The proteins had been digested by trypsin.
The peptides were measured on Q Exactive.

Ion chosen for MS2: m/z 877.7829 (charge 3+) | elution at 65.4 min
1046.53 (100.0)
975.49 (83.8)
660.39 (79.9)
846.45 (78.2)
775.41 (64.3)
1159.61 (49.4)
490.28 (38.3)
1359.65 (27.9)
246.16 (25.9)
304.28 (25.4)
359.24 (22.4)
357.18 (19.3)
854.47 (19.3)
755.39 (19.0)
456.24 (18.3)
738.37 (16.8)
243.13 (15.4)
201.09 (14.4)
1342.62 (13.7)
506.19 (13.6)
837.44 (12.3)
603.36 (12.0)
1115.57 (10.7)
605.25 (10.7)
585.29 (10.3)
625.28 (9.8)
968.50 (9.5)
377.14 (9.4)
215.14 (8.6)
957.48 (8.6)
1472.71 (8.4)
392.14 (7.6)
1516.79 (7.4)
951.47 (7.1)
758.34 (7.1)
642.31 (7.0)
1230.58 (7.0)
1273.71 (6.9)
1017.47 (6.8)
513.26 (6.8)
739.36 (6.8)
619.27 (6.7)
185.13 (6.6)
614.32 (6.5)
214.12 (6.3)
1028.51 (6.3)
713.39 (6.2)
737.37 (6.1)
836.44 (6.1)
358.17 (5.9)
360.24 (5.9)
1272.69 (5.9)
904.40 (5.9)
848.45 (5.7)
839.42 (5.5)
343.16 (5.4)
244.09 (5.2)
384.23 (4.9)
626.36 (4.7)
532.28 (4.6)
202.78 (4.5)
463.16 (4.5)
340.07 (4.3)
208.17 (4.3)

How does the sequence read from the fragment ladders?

Precursor m/z 877.7829 at 3+ works out to 2630.327 Da neutral mass.

y ladder (C-terminus first), start = water + proton (19.018):
y2 246.16: +227.14 = maybe A + R, or L/I + N, or Q + V; order not shown
y3 359.24: +113.08 = L/I
y4 490.28: +131.04 = M
y5 603.36: +113.08 = L/I
y6 660.39: +57.03 = G
y7 775.41: +115.02 = D
y8 846.45: +71.04 = A
y9 975.49: +129.04 = E
y10 1046.53: +71.04 = A
y11 1159.61: +113.08 = L/I
y12 1272.69: +113.08 = L/I
MH+ minus the last y ion: 1358.64 = a gap of unknown composition

Series: b; read from: N-terminus; start: a proton (1.007):
b2 243.13: +242.12 = maybe E + L/I, or K + N; order not shown
b3 357.18: +114.05 = N
b4 456.24: +99.06 = V
b5 585.29: +129.05 = E
b6 642.31: +57.02 = G
b7 755.39: +113.08 = L/I
b8 854.47: +99.08 = V
b9 968.50: +114.03 = N
b10 1115.57: +147.07 = F
b12 1359.65: +244.08 = maybe D + E, or M(+15.99) + P; order not shown

That gives [242.12 Da]NVEGLVNF[244.08 Da]LLAEADGLML[227.14 Da]; these steps do not settle the rest. L stands for leucine or isoleucine, which have the same mass.

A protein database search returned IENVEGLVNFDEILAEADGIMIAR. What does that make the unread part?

Gap 242.12 -> IE (242.127)
Gap 244.08 -> DE (244.070)
Gap 227.14 -> AR (227.138)
Its calculated mass is 2630.326 Da, and the precursor gives 2630.327.

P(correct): 99%
What each peak is: [(1046.53, "y10"), (975.49, "y9"), (660.39, "y6"), (846.45, "y8"), (775.41, "y7"), (1159.61, "y11"), (490.28, "y4"), (1359.65, "b12"), (246.16, "y2"), (359.24, "y3"), (357.18, "b3"), (854.47, "b8"), (755.39, "b7"), (456.24, "b4"), (738.37, "b7-17"), (243.13, "b2"), (201.09, "int AE"), (1342.62, "b12-17"), (506.19, "int NFDE"), (837.44, "b8-17"), (603.36, "y5"), (1115.57, "b10"), (585.29, "b5"), (625.28, "b6-17"), (968.50, "b9"), (377.14, "int NFD"), (215.14, "a2"), (957.48, "y9-18"), (1472.71, "b13"), (392.14, "int FDE"), (951.47, "b9-17"), (642.31, "b6"), (185.13, "int LA"), (614.32, "a6"), (214.12, "int NV"), (1028.51, "y10-18"), (1272.69, "y12"), (343.16, "int ENV"), (244.09, "int EN")]